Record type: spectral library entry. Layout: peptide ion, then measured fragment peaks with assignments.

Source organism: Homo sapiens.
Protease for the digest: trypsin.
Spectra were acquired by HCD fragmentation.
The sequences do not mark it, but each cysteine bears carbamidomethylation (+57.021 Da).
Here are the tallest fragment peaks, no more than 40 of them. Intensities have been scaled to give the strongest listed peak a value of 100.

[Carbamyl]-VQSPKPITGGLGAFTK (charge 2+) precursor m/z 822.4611
- 120.081;17 <immonium F>
- 129.102;37 <y1-H2O+>
- 130.087;11 <y1-NH3+>
- 147.113;17 <y1+>
- 169.097;9
- 186.124;34
- 214.119;13
- 226.155;46 <internal PK>
- 228.134;11 <internal GGL>
- 248.160;24 <y2+>
- 271.140;28 <b2+>
- 286.114;12
- 313.187;11 <internal SPK>
- 358.173;12 <b3+>
- 395.230;22 <y3+>
- 523.291;12 <y5+>
- 589.832;10 <b12++>
- 604.299;9
- 643.876;12 <y13++>
- 687.394;13 <y14++>
- 693.393;10 <y7+>
- 750.416;13 <y8+>
- 751.423;18 <y15++>
- 800.959;60
- 813.461;26 <precursor-H2O++>
- 813.950;24 <precursor-NH3++>
- 814.451;26 <precursor-NH3++ 13C>
- 818.455;9
- 828.381;14
- 847.931;11
- 848.443;10
- 851.468;28 <y9+>
- 1008.558;16 <b10+>
- 1009.546;9
- 1061.600;100 <y11+>
- 1185.586;29
- 1186.593;37
- 1249.688;11 <b13+>
- 1286.751;51 <y13+>
- 1373.795;16 <y14+>
ID confidence: 0.99